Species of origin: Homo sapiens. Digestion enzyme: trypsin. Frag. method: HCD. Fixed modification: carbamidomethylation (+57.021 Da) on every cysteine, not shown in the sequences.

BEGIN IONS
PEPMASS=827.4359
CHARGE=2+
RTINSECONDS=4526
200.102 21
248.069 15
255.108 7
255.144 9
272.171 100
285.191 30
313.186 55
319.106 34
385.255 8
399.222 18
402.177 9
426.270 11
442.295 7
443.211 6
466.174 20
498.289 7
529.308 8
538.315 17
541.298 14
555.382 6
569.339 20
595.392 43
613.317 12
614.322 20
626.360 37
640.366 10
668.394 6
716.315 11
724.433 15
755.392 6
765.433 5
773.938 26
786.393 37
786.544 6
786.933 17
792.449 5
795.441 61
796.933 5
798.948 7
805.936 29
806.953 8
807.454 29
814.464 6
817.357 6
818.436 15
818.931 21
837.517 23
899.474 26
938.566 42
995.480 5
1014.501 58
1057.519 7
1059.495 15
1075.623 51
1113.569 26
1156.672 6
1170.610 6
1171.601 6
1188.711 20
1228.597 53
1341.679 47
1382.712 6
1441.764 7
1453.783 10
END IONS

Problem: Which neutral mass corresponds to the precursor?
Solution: 1652.857 Da = 2 × (m/z − 1.00728).

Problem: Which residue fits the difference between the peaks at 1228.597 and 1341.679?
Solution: The observed gap, 113.082, agrees with the residue mass of leucine or isoleucine (L/I), 113.084.

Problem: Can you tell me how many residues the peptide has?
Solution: 15 residues long.

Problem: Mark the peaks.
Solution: y2 (272.171); y3 (385.255); y5 (569.339); y6 (626.360); y7 (786.393); y8 (899.474); y9 (1014.501); y10 (1113.569); y11 (1228.597); y12 (1341.679); b2 (200.102); b3 (313.186); b4 (426.270); b5 (541.298); b6 (640.366); b7 (755.392); y2-NH3 (255.144); a3 (285.191); GILD internal (399.222); LDVD internal (443.211)

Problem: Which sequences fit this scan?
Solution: (+43.01)-VGILDVDLCGPSIPR 0.99